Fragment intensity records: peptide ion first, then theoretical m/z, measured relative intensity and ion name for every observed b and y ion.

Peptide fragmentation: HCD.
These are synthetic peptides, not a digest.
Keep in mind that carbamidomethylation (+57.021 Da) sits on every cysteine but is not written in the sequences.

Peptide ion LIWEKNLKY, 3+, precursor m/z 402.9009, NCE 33
182.081:1.00 y1
227.175:0.23 b2
310.176:0.91 y2
333.203:0.07 y5 2+
397.724:0.05 y6 2+
413.255:0.03 b3
423.260:0.20 y3
490.764:0.53 y7 2+
537.303:0.44 y4
547.306:0.09 y8 2+
665.398:0.69 y5
784.435:0.09 b6
794.441:0.84 y6
980.520:0.25 y7

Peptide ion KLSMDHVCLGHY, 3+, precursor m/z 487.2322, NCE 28
182.081:0.38 y1
242.186:0.07 b2
319.140:0.20 y2
325.142:0.02 y5 2+
329.218:0.01 b3
356.676:0.34 b6 2+
374.676:0.12 y6 2+
376.162:0.14 y3
406.210:0.10 b7 2+
443.205:0.17 y7 2+
460.259:0.01 b4
486.225:0.08 b8 2+
489.246:0.13 y4
500.719:0.09 y8 2+
542.768:0.01 b9 2+
566.239:0.10 y9 2+
571.278:0.11 b10 2+
575.286:0.11 b5
609.755:1.00 y10 2+
639.808:0.13 b11 2+
649.276:0.39 y5
666.297:0.82 y11 2+
712.345:0.17 b6
748.345:0.14 y6
811.413:0.02 b7
885.404:0.02 y7
1000.431:0.03 y8
1131.471:0.01 y9
1141.549:0.02 b10

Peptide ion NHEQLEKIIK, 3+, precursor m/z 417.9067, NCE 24
147.113:0.88 y1
251.192:0.24 y4 2+
252.109:0.72 b2
255.109:0.12 b4 2+
260.197:0.27 y2
315.713:0.04 y5 2+
372.255:0.05 y6 2+
373.281:0.36 y3
381.152:0.27 b3
436.284:0.12 y7 2+
440.220:0.07 b7 2+
496.762:0.99 b8 2+
500.806:0.67 y8 2+
501.376:0.48 y4
509.210:1.00 b4
553.304:0.34 b9 2+
569.335:0.48 y9 2+
622.294:0.39 b5
630.419:0.63 y5
743.503:0.19 y6
751.337:0.56 b6
879.432:0.21 b7
992.516:0.16 b8

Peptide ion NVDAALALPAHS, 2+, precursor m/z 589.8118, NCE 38
106.050:0.01 y1
214.119:0.33 b2
243.109:0.56 y2
314.146:0.09 y3
329.146:0.26 b3
400.183:0.09 b4
411.199:1.00 y4
471.220:0.04 b5
524.283:0.14 y5
584.304:0.01 b6
595.320:0.08 y6
655.341:0.01 b7
708.404:0.05 y7
779.441:0.03 y8
850.478:0.02 y9
965.505:0.04 y10

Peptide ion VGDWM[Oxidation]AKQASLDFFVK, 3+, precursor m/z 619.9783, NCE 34
147.113:1.00 y1
157.097:0.42 b2
197.128:0.18 y3 2+
246.181:0.60 y2
272.124:0.26 b3
393.250:0.37 y3
540.318:0.66 y4
591.830:0.20 y10 2+
605.239:0.13 b5
627.348:0.11 y11 2+
655.345:0.53 y5
700.866:0.24 y12 2+
768.429:0.34 y6
793.905:0.17 y13 2+
851.419:0.29 y14 2+
855.461:0.52 y7
879.930:0.43 y15 2+
926.498:0.45 y8
1054.557:0.42 y9
1182.652:0.19 y10
1253.689:0.22 y11